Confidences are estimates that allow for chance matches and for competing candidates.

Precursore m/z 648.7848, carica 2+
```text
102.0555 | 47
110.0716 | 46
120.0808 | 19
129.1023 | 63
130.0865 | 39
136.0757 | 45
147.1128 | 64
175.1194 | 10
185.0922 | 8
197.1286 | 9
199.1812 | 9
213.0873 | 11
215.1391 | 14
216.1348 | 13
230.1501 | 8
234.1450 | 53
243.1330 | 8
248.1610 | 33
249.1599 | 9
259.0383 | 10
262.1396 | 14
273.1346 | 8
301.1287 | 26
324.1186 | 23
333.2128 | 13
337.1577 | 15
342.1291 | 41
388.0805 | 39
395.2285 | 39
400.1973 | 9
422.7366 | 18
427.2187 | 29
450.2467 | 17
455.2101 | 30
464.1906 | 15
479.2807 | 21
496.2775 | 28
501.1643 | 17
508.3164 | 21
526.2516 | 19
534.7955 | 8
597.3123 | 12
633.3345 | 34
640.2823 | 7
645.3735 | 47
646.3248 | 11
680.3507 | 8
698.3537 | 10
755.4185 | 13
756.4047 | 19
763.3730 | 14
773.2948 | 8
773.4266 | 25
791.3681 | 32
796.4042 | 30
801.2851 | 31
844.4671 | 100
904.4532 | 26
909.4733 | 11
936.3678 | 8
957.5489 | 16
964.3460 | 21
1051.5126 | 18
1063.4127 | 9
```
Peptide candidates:
* C(pyrocam)DELYHYVSK, 0.75
* something unlisted, 0.25
Precursor neutral mass: 1295.555 Da
What each peak is:
102.0555,E immonium
110.0716,H immonium
129.1023,y1-H2O+
130.0865,y1-NH3+
136.0757,Y immonium
147.1128,y1+
216.1348,y2-H2O+
234.1450,y2+
259.0383,b2+
333.2128,y3+
388.0805,b3+
400.1973,int. HYV
464.1906,int. YHY
496.2775,y4+
501.1643,b4+
633.3345,y5+
773.2948,a6+
796.4042,y6+
801.2851,b6+
909.4733,y7+
964.3460,b7+
1063.4127,b8+

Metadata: Protein cleavage by trypsin. Fragmentation mode: HCD.